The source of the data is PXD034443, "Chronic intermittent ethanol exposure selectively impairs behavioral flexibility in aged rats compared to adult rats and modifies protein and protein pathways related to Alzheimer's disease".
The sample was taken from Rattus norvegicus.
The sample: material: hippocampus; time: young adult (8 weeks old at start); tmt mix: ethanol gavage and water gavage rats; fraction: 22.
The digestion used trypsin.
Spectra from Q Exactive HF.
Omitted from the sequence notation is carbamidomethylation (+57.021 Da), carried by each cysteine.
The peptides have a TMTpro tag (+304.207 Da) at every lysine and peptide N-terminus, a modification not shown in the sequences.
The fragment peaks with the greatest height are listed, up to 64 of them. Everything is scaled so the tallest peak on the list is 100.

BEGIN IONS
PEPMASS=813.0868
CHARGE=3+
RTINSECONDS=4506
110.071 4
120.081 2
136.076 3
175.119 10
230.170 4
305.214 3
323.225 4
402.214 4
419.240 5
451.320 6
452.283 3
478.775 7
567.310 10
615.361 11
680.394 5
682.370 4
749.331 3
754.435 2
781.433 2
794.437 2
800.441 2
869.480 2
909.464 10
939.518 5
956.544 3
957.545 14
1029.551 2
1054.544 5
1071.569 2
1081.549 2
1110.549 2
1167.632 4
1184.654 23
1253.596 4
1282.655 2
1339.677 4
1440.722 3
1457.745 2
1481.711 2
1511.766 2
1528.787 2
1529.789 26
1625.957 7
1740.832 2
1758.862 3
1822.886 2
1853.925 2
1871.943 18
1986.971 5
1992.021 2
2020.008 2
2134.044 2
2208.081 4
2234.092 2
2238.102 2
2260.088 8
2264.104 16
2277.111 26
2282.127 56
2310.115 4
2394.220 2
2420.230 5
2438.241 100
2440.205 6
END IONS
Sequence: FDINDATGDLDANRPVPFR
Probability: 99%
Calculated monoisotopic mass: 2436.2358 Da
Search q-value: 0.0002
Precursor neutral mass: 2436.239 Da
Order taken from the database: G8-D9, A12-R14, P15-V16, P17-F18
Assignments: 120.081 is F immonium, 175.119 is y1, 305.214 is cleaved tag, 402.214 is y3-NH3, 419.240 is y3, 452.283 is b1, 478.775 is y8++, 567.310 is b2, 615.361 is y5, 680.394 is b3, 754.435 is y6-NH3, 794.437 is b4, 909.464 is b5, 939.518 is y8-NH3, 956.544 is y8, 1054.544 is y9-NH3, 1071.569 is y9, 1081.549 is b7, 1167.632 is y10-NH3, 1184.654 is y10, 1253.596 is b9, 1282.655 is y11-NH3, 1339.677 is y12-NH3, 1440.722 is y13-NH3, 1457.745 is y13, 1481.711 is b11, 1511.766 is y14-NH3, 1528.787 is y14, 1740.832 is y16-NH3, 1822.886 is b14, 1853.925 is y17-NH3